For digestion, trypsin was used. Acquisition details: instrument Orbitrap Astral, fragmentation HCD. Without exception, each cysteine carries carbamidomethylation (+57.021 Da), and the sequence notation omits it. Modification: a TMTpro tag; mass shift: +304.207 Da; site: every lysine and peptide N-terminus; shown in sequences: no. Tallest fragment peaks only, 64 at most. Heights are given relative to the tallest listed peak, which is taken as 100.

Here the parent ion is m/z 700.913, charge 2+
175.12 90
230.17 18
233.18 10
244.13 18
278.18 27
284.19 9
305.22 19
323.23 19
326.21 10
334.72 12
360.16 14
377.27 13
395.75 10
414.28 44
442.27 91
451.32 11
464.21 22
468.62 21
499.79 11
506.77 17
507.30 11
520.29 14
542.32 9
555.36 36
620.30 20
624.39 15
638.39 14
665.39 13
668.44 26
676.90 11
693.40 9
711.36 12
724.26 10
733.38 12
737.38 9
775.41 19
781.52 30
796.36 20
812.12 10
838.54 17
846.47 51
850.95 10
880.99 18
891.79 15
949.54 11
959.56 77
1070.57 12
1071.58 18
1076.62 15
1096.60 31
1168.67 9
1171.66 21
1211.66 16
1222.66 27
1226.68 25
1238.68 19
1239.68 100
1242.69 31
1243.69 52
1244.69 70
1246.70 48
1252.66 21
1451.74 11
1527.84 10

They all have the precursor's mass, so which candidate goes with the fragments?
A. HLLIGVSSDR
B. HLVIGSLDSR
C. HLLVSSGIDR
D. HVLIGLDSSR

Which one? A, HLLIGVSSDR.

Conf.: 0.99
Annotated peaks: 175.12 = y1, 244.13 = int. GVS, 284.19 = int. LIG, 414.28 = a1, 442.27 = b1, 464.21 = y4, 555.36 = b2, 620.30 = y6, 668.44 = b3, 733.38 = y7, 781.52 = b4, 838.54 = b5, 846.47 = y8